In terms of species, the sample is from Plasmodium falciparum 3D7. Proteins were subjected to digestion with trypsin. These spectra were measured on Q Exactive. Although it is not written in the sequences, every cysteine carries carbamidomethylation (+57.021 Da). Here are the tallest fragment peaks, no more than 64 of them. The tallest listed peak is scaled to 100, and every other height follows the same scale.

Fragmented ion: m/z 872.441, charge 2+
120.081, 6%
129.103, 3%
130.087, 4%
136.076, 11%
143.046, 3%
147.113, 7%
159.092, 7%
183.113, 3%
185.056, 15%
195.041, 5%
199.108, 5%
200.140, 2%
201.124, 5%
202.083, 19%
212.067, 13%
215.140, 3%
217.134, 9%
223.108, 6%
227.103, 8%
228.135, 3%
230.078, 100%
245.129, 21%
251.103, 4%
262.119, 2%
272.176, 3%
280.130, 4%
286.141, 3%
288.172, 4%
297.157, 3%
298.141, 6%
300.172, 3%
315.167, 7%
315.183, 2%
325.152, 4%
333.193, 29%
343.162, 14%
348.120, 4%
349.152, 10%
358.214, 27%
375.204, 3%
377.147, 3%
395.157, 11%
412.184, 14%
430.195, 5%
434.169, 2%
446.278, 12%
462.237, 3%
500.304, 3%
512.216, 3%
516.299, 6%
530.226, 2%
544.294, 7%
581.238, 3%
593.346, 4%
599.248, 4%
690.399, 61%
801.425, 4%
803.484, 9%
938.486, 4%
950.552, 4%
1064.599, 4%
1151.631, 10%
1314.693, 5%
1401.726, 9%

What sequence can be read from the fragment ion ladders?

The precursor at m/z 872.441, charge 2+, has a neutral mass of 1742.867 Da.

Start at 19.018 (water plus a proton) and follow the y series from the C-terminus:
y1 147.113: +128.095 = K
y2 333.193: +186.080 = W
y3 446.278: +113.085 = L/I
y4 593.346: +147.068 = F
y5 690.399: +97.053 = P
y6 803.484: +113.085 = L/I
y7 950.552: +147.068 = F
y8 1064.599: +114.047 = N
y9 1151.631: +87.032 = S
y10 1314.693: +163.062 = Y
y11 1401.726: +87.033 = S
From the last y ion to the whole peptide (MH+): 342.15 = a gap that this step does not resolve

The b series goes from the N-terminus, and its starting value is a proton (1.007):
b2 230.078: +229.071 = perhaps D + N (order unknown)
b3 343.162: +113.084 = L/I
b4 430.195: +87.033 = S

Reading, N- to C-terminus: {229.071}LSYSNFLPFLWK (unresolved stretches are given as masses). L is written for L/I.

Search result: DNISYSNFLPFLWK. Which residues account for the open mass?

DN accounts for the 229.071 gap (calc. 229.070).
Whole peptide: calculated 1742.867 Da, measured 1742.867.

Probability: 0.99
Identified fragments: y1 +K = 147.113 | y2 +W = 333.193 | y3 +L = 446.278 | y4 +F = 593.346 | y5 +P = 690.399 | y6 +L = 803.484 | y7 +F = 950.552 | y8 +N = 1064.599 | y9 +S = 1151.631 | y10 +Y = 1314.693 | y11 +S = 1401.726 | b2 +DN = 230.078 | b3 +I = 343.162 | b4 +S = 430.195 | y1-H2O = 129.103 | y1-NH3 = 130.087 | y2-H2O = 315.183 | b2-H2O = 212.067 | b3-H2O = 325.152 | b4-H2O = 412.184 | a2 = 202.083 | a3 = 315.167 | internal IS-H2O = 183.113 | internal NI-CO = 200.140 | internal IS = 201.124 | internal PF-CO = 217.134 | internal SY-CO = 223.108 | internal NI = 228.135 | internal PF = 245.129 | internal SY = 251.103 | internal NF = 262.119 | internal LW-CO = 272.176 | internal LW = 300.172 | internal SNF = 349.152 | internal FLP = 358.214 | internal NFL = 375.204 | internal SNFL = 462.237 | internal YSNF = 512.216 | internal PFLW = 544.294 | immonium F = 120.081 | immonium Y = 136.076 | immonium W = 159.092